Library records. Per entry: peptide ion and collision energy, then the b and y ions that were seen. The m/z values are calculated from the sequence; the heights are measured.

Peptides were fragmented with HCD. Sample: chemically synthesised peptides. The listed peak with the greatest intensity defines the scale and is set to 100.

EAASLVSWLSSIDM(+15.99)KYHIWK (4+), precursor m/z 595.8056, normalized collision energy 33
147.113 12 y1+
201.087 64 b2+
272.124 16 b3+
333.192 42 y2+
359.156 6 b4+
446.276 13 y3+
472.240 16 b5+
511.268 8 y7++
568.781 12 y8++
583.335 9 y4+
625.324 10 y9++
658.341 8 b7+
668.840 29 y10++
712.356 100 y11++
746.398 9 y5+
768.898 52 y12++
861.937 15 y13++
874.493 13 y6+
905.453 61 y14++
954.987 27 y15++
1136.556 9 y8+

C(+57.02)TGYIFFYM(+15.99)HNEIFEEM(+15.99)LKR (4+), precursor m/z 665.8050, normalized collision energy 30
175.119 48 y1+
262.086 99 b2+
282.170 14 y4++
303.214 13 y2+
319.107 62 b3+
346.692 10 y5++
411.213 8 y6++
416.298 16 y3+
482.170 31 b4+
484.747 29 y7++
487.910 12 y11+++
536.922 9 y12+++
541.289 13 y8++
563.333 22 y4+
591.276 29 y13+++
595.254 21 b5+
640.299 58 y14+++
662.832 16 y10++
689.322 77 y15+++
692.376 36 y5+
727.017 79 y16+++
731.361 54 y11++
742.323 16 b6+
781.371 21 y17+++
800.378 30 y18+++
804.879 34 y12++
821.419 45 y6+
886.411 71 y13++
959.945 73 y14++
968.487 50 y7+
1033.479 100 y15++
1090.021 19 y16++

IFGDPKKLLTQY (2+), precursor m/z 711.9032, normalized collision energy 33
182.081 23 y1+
261.160 78 b2+
310.140 26 y2+
318.181 18 b3+
411.187 20 y3+
433.208 52 b4+
495.803 68 y8++
524.271 6 y4+
530.261 54 b5+
553.316 3 y9++
557.337 3 b10++
581.827 23 y10++
621.366 22 b11++
637.356 6 y5+
655.361 92 y11++
658.356 4 b6+
765.451 19 y6+
786.451 18 b7+
893.545 7 y7+
899.535 33 b8+
990.598 100 y8+
1012.619 36 b9+
1105.625 4 y9+
1113.667 18 b10+
1162.647 24 y10+
1309.715 5 y11+

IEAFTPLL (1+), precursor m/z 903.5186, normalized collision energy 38
132.102 1 y1+
243.134 100 b2+
245.186 29 y2+
314.171 61 b3+
342.239 44 y3+
443.286 8 y4+
461.239 2 b4+
562.287 1 b5+

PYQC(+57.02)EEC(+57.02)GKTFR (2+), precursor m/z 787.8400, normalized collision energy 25
175.119 17 y1+
261.123 35 b2+
322.187 8 y2+
389.182 54 b3+
423.235 36 y3+
549.213 9 b4+
551.330 5 y4+
593.753 4 y9++
608.352 23 y5+
657.782 100 y10++
678.255 13 b5+
739.314 87 y11++
768.382 31 y6+
807.298 18 b6+
897.425 31 y7+
967.328 6 b7+
1026.467 34 y8+
1152.445 20 b9+
1186.498 90 y9+
1253.493 7 b10+
1314.557 40 y10+
1400.561 9 b11+
1477.620 8 y11+

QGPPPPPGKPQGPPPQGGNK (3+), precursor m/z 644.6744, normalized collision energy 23
186.087 7 b2+
252.132 1 y5++
283.140 24 b3+
380.193 5 b4+
397.711 9 y8++
426.222 4 y9++
477.264 2 b10++
538.778 22 y11++
602.825 2 y12++
631.336 2 y13++
679.862 15 y14++
697.363 4 y7+
728.389 50 y15++
776.915 100 y16++
794.416 6 y8+
825.442 71 y17++
851.437 5 y9+
856.468 1 b9+
873.968 15 y18++
902.479 4 y19++
1076.548 2 y11+

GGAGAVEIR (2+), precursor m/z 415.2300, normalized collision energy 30
115.050 9 b2+
175.119 12 y1+
186.087 16 b3+
243.109 12 b4+
258.661 5 y4++
288.203 30 y2+
294.179 3 y5++
314.146 11 b5+
322.690 2 y6++
358.208 2 y7++
413.214 1 b6+
417.246 37 y3+
516.314 66 y4+
587.351 33 y5+
644.373 100 y6+
715.410 12 y7+

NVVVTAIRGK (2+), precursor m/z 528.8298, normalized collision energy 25
147.113 1 y1+
204.134 4 y2+
214.119 92 b2+
313.187 77 b3+
323.206 2 y6++
360.235 5 y3+
372.740 3 y7++
412.255 18 b4+
422.274 70 y8++
427.266 1 b8++
471.808 9 y9++
473.319 12 y4+
513.303 5 b5+
544.357 19 y5+
584.340 2 b6+
645.404 72 y6+
697.424 1 b7+
744.473 93 y7+
843.541 100 y8+
853.525 3 b8+
910.547 1 b9+

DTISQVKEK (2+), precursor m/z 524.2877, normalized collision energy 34
147.113 13 y1+
217.082 23 b2+
276.155 9 y2+
330.166 3 b3+
359.708 6 y6++
404.250 17 y3+
416.250 16 y7++
417.198 2 b4+
466.774 6 y8++
503.319 14 y4+
545.257 2 b5+
631.377 13 y5+
718.409 100 y6+
831.493 34 y7+
901.463 3 b8+
932.541 2 y8+

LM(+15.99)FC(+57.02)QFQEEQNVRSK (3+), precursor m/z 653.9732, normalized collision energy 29
147.113 1 y1+
234.145 1 y2+
261.127 17 b2+
366.212 3 y6++
390.246 6 y3+
408.195 4 b3+
430.733 1 y7++
489.314 3 y4+
495.254 1 y8++
559.283 2 y9++
603.357 8 y5+
632.818 7 y10++
696.284 5 b5+
696.847 10 y11++
731.416 9 y6+
776.862 26 y12++
850.396 100 y13++
860.458 9 y7+
923.914 14 y14++
989.501 14 y8+
1117.560 7 y9+
1264.628 5 y10+

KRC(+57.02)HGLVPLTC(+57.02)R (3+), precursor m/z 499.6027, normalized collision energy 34
175.119 17 y1+
285.203 1 b2+
291.650 5 b4++
320.161 13 b5++
323.671 36 y5++
335.150 2 y2+
373.205 2 y6++
376.703 70 b6++
426.237 39 b7++
436.197 16 y3+
445.234 1 b3+
458.258 1 y8++
474.763 2 b8++
549.281 14 y4+
582.293 3 b4+
639.314 3 b5+
646.334 100 y5+
684.853 1 y11++
745.403 8 y6+
752.398 8 b6+
851.467 8 b7+
858.487 1 y7+
915.508 1 y8+

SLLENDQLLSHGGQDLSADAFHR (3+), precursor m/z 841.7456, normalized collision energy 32
175.119 23 y1+
201.123 100 b2+
312.178 8 y2+
314.207 29 b3+
402.193 3 y7++
443.250 6 b4+
458.735 2 y8++
459.246 9 y3+
530.283 50 y4+
557.293 3 b5+
637.300 6 y12++
645.310 18 y5+
672.320 3 b6+
705.829 26 y13++
716.347 25 y6+
749.345 32 y14++
800.378 3 b7+
803.379 49 y7+
804.387 21 b15++
805.887 23 y15++
862.429 24 y16++
916.464 27 y8+
926.458 20 y17++
983.972 23 y18++
1031.490 15 y9+
1032.995 11 b20++
1040.993 53 y19++
1105.515 55 y20++
1106.529 35 b21++
1159.549 6 y10+
1162.057 41 y21++
1216.571 11 y11+
1218.599 3 y22++
1273.592 34 y12+
1410.651 15 y13+
1497.683 17 y14+
1610.767 6 y15+

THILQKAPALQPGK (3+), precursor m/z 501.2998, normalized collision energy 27
147.113 3 y1+
204.134 2 y2+
239.114 41 b2+
301.187 27 y3+
352.198 23 b3+
355.713 61 y7++
361.221 4 b6++
391.232 13 y8++
396.740 44 b7++
429.246 3 y4+
445.266 2 b8++
455.279 3 y9++
465.282 11 b4+
480.785 2 b9++
519.309 1 y10++
537.327 4 b10++
542.330 7 y5+
575.851 11 y11++
593.341 19 b5+
601.356 4 b11++
613.367 11 y6+
632.393 29 y12++
710.420 100 y7+
721.436 9 b6+
781.457 11 y8+
792.473 11 b7+
909.552 4 y9+
1037.610 1 y10+

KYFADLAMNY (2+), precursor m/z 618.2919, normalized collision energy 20
182.081 53 y1+
292.166 4 b2+
296.124 78 y2+
369.695 1 b6++
405.213 8 b7++
427.165 24 y3+
439.234 9 b3+
470.733 7 b8++
498.202 13 y4+
510.271 10 b4+
527.755 13 b9++
611.286 6 y5+
625.298 12 b5+
726.313 3 y6+
738.382 32 b6+
797.350 3 y7+
809.419 100 b7+
940.460 100 b8+
944.418 3 y8+
1054.503 55 b9+